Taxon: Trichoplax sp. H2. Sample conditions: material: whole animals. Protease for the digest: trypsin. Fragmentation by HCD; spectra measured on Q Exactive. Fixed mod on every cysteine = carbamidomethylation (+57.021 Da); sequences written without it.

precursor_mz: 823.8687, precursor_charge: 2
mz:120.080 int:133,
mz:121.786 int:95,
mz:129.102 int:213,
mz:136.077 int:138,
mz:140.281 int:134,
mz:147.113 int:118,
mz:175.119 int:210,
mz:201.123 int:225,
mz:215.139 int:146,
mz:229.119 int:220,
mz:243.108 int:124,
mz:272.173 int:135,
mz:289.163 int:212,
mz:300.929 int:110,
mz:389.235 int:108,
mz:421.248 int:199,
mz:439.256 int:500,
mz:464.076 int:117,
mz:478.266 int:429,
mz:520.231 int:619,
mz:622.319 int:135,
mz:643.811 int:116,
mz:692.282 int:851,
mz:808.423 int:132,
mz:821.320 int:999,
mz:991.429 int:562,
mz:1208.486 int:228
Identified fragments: 175.119 y1, 215.139 LT internal, 289.163 y2, 421.248 b4-H2O, 439.256 b4, 478.266 b5-H2O, 520.231 y4, 692.282 y6, 821.320 y7, 991.429 y9, 1208.486 y11
Proposed peptides:
1) [Gln->pyro-Glu]-QLLTGCGIEGDACNR (confidence 99%)
Modified residues: cyclisation to pyroglutamate on the N-terminus
Formula: C65H107N21O25S2
Bond coverage: 7 of 14
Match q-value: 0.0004
From protein: Choline/carnitine acyltransferase domain-containing protein (TRIADDRAFT_21352, B3RPE6)
Protein positions: 290-304
Stretches of unproven order: Q1-T4, G5-C6, G7-I8, G10-D11, A12-C13